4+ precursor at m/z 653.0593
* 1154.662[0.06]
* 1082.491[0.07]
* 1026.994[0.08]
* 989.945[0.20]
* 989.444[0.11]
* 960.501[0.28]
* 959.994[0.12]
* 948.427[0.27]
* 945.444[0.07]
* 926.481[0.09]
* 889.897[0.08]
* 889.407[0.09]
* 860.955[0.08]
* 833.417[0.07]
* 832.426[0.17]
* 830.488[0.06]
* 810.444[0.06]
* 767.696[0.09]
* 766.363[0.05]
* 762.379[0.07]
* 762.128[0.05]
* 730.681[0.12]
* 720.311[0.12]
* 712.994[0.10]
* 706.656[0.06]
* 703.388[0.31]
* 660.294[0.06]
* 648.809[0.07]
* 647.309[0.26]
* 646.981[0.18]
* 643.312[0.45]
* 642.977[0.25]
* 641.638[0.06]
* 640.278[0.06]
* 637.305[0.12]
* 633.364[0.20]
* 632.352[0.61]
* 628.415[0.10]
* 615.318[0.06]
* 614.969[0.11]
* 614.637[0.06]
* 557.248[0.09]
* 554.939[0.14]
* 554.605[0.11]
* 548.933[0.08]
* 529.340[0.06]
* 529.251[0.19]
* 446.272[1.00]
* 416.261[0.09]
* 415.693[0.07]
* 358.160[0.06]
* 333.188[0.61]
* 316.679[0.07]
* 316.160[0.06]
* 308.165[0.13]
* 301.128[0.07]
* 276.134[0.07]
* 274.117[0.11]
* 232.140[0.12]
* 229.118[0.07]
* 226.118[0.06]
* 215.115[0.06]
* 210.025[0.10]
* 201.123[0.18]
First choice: GSFQHYLDERDKWDEAWLTGR 99%
Chemical formula: C117H165N33O36
Monoisotopic mass: 2608.2095 Da
Mass error: -0.5 ppm
Intensity explained: 59%
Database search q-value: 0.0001
Species: Trypanosoma cruzi
Order taken from the database: G1-Q4, L7-D8, E9-D14, G20-R21
Marked peaks:
  232.140 y2
  333.188 y3
  446.272 y4
  632.352 y5
  316.679 y5++
  703.388 y6
  832.426 y7
  554.605 y13+++
  1026.994 y16++
  730.681 y17+++
  557.248 b5
  720.311 b6
  948.427 b8
  889.407 b14++
  989.444 b16++
  1082.491 b17++
  215.115 y2-NH3
  316.160 y3-NH3
  615.318 y5-NH3
  308.165 y5-NH3++
  274.117 b3-H2O
  529.251 a5
  648.809 p-NH3++++
  201.123 internal-LD-CO
  229.118 internal-LD
  276.134 internal-FQ
  301.128 internal-HY
  358.160 internal-LDE
  554.939 y13+++ isotope
  989.945 b16++ isotope

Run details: Species listed for the study: Leishmania tarentolae and Trypanosoma cruzi cruzi. Proteins were digested with trypsin. Data acquired on Q Exactive.